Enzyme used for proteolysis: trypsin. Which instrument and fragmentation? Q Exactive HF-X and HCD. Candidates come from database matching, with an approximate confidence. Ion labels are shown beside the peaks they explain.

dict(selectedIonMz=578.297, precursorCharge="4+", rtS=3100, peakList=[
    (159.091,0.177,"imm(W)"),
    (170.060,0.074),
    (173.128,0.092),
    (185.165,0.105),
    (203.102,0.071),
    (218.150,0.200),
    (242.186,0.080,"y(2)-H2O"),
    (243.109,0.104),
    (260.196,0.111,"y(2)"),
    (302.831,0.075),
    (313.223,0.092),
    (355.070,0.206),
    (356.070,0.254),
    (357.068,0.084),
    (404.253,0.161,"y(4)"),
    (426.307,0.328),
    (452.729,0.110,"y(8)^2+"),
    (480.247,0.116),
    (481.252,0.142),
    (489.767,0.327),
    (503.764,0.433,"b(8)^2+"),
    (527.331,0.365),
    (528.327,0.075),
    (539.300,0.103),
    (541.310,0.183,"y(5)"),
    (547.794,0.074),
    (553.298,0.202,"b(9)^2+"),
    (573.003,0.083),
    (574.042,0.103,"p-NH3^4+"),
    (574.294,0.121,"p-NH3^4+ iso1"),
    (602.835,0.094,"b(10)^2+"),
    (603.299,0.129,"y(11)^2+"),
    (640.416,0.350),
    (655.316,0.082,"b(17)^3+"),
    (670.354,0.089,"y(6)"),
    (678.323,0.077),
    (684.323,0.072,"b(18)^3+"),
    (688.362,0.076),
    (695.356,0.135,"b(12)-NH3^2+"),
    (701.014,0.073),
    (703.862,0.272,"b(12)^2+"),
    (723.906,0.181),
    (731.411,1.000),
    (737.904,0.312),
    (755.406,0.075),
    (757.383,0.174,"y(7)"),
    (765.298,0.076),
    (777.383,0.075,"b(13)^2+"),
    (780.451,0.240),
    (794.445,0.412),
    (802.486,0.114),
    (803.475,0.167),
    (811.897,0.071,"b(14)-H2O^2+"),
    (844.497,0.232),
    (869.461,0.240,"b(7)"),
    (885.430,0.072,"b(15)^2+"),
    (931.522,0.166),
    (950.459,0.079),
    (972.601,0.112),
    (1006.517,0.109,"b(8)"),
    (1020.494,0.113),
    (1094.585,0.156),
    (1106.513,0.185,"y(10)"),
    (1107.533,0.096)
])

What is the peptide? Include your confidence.
1. WLLRGQDHVVSDFSEHGSLK	99%
Probable co-eluting peptide: RISGLIYEETRGVLK (3+), giving b(5) 527.331, b(6) 640.416, b(7) 803.475, y(8) 931.522, y(9) 1094.585